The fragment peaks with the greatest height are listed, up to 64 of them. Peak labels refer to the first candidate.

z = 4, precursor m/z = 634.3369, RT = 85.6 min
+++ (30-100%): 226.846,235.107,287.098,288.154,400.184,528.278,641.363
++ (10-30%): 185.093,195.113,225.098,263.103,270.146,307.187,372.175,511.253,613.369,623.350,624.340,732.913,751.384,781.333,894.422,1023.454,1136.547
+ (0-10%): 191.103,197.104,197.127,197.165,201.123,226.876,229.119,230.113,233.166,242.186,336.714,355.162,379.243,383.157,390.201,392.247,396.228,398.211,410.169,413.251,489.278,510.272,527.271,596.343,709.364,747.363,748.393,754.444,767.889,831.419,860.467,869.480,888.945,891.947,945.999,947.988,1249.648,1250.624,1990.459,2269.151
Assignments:
| m/z | ion |
|---|---|
| 528.278 | b5 |
| 641.363 | b6 |
| 288.154 | y3 |
| 287.098 | internal-GND |
| 400.184 | internal-IGND |
| 613.369 | a6 |
| 270.146 | y3-H2O |
| 624.340 | b6-NH3 |
| 623.350 | b6-H2O |
| 751.384 | y13-NH3++ |
| 511.253 | b5-NH3 |
| 242.186 | b2 |
| 754.444 | b7 |
| 410.169 | internal-N(deam)FF |
| 888.945 | b15++ |
| 869.480 | b8 |
| 767.889 | b13++ |
| 413.251 | b4 |
| 390.201 | internal-FIE |
| 191.103 | y2 |
| 396.228 | b4-NH3 |
| 510.272 | b5-H2O |
| 1250.624 | b11 |
Best hit: KIGNDLLN(deam)FFSHFIELKTQPAT
Reliability: very likely
Close rivals: none
Modifications: deamidation on N8
Elemental formula: C118H180N28O34
Calculated mass: 2533.3217 Da
Share of listed intensity explained: 48%
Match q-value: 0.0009
Observed mass: 2533.318 Da
Residues the ladder does not order: K1-I2, G3-N4, F9-S11, H12-F13, I14-E15, L16-Q19, A21-T22

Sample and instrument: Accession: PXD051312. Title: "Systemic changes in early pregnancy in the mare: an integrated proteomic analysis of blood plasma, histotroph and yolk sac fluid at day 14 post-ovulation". Origin (species): Equus caballus. Experimental condition: health: non-pregnant; time: day 14 post-ovulation. Digestion enzyme: trypsin. Fragmentation was done with HCD.